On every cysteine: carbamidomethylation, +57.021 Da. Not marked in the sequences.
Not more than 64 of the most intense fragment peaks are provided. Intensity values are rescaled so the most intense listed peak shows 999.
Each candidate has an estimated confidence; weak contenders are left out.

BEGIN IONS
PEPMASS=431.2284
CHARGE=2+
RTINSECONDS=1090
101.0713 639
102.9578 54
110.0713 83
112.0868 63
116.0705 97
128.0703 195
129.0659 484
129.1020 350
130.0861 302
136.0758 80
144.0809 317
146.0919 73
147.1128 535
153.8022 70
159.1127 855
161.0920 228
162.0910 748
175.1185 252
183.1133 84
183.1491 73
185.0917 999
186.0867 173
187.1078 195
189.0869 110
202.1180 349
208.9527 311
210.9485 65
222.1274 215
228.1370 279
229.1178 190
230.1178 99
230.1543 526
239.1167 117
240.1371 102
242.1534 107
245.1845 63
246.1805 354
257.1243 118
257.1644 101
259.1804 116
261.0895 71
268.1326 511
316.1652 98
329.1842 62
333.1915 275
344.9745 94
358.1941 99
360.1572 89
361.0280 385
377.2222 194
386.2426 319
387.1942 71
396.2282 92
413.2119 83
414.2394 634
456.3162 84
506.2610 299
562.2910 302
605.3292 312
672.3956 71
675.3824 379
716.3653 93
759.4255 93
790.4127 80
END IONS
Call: AGQVEMVK (high)
Modified residues: none
Error: -0.4 ppm
Intensity explained: 28%
Bonds covered: 7 of 7
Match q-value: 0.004
Termini: one end was not made by the enzyme
Assigned peaks:
m/z 147.1128: y(1)
m/z 246.1805: y(2)
m/z 377.2222: y(3)
m/z 506.2610: y(4)
m/z 605.3292: y(5)
m/z 790.4127: y(7)
m/z 129.0659: b(2)
m/z 257.1243: b(3)
m/z 129.1020: y(1)-H2O
m/z 130.0861: y(1)-NH3
m/z 716.3653: y(6)-NH3
m/z 358.1941: y(6)-H2O^2+
m/z 387.1942: y(7)-NH3^2+
m/z 239.1167: b(3)-H2O
m/z 101.0713: a(2)
m/z 360.1572: int VEM

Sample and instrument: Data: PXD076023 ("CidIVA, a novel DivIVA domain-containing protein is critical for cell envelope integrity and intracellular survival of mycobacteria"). The sample: organism: Mycobacterium smegmatis; material: cell lysate immunoprecipitate; treatment: anti-FLAG pull-down; time: 12 h growth. Proteins were digested with trypsin. Mass spectrometer orbitrap, fragmentation HCD.